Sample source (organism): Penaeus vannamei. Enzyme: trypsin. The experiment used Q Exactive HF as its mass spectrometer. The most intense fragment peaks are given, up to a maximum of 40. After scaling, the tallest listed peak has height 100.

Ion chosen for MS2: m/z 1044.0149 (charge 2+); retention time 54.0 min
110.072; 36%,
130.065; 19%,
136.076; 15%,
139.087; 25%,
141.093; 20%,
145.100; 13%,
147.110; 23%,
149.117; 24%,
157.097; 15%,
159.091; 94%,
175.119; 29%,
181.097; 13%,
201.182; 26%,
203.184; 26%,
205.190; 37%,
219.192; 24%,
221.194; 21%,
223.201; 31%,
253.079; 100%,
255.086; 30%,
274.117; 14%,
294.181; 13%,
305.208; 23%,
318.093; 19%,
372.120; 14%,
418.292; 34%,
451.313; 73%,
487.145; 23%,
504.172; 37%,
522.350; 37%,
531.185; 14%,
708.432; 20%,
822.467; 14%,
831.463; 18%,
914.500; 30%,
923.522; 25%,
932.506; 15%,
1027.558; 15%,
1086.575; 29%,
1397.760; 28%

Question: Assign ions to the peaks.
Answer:
- 451.31: y1
- 522.35: y2
- 708.43: y3
- 822.47: y4
- 923.52: y5
- 1086.58: y6
- 1397.76: y9
- 274.12: b2
- 504.17: b4
- 136.08: Imm-Y
- 159.09: Imm-W
- 305.21: whole tag

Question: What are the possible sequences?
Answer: WSDDWPTIYTNWAK(itraq8) (confidence 0.99)

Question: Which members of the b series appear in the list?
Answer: b2 and b4.

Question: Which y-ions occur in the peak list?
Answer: y1, y2, y3, y4, y5, y6 and y9.

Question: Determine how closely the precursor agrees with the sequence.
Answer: The m/z calculates to 1044.0124, so the error is +2.4 ppm.

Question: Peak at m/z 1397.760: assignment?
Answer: It is y9 at m/z 1397.760: the last 9 residues (PTIYTNWAK), charge 1+.